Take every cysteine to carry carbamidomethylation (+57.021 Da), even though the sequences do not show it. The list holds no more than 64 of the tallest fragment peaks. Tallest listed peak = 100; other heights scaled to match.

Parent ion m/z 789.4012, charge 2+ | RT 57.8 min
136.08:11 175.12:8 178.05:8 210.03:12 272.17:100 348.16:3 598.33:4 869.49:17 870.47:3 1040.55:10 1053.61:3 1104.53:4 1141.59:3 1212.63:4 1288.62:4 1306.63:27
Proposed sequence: TTYATGNPLGSKDPR
Confidence: 0.90
Mass error: +2.1 ppm; Measured neutral mass: 1576.788 Da; Order not shown by the fragments: T1-Y3, G6-N7, P8-D13
Peak identities: 272.17 [y2+] | 1306.63 [b13+] | 869.49 [y8+] | 136.08 [immonium Y] | 1040.55 [y10+] | 175.12 [y1+] | 1212.63 [y12+] | 1288.62 [b13-H2O+] | 1141.59 [y11+] | 348.16 [b3-H2O+]

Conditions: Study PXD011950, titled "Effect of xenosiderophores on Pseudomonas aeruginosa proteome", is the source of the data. The biological material was derived from Pseudomonas aeruginosa PAO1. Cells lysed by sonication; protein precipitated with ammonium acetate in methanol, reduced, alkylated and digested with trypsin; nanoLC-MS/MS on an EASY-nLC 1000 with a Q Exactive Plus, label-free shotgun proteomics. The sample: strain: PAO1; material: cell lysate; medium: iron-starvation medium. Protease used: trypsin.